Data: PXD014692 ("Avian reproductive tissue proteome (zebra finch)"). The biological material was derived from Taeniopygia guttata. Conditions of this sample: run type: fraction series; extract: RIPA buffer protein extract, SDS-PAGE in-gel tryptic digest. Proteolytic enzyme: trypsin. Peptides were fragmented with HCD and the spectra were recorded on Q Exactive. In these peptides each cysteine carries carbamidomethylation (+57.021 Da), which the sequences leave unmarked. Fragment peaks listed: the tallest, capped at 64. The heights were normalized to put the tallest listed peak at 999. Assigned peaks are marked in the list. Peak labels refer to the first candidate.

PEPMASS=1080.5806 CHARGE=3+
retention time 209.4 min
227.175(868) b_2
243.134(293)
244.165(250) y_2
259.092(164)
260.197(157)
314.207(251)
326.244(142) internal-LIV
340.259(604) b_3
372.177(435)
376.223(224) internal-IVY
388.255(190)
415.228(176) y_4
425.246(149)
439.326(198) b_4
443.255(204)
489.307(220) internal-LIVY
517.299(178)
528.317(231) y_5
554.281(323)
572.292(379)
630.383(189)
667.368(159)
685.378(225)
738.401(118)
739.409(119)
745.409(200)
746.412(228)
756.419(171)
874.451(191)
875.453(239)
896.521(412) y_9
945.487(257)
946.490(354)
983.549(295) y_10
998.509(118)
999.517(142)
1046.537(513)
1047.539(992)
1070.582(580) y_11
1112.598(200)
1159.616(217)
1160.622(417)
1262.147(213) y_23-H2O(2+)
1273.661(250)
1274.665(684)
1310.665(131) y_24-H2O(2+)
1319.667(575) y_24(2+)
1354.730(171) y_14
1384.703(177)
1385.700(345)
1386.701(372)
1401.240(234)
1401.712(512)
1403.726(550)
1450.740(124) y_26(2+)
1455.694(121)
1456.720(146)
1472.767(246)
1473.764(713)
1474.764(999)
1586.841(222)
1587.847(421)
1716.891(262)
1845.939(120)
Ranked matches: {"LLIVYPW[Oxidation]TQRFFASFGNLSSPTAVLGNPK": "30%"}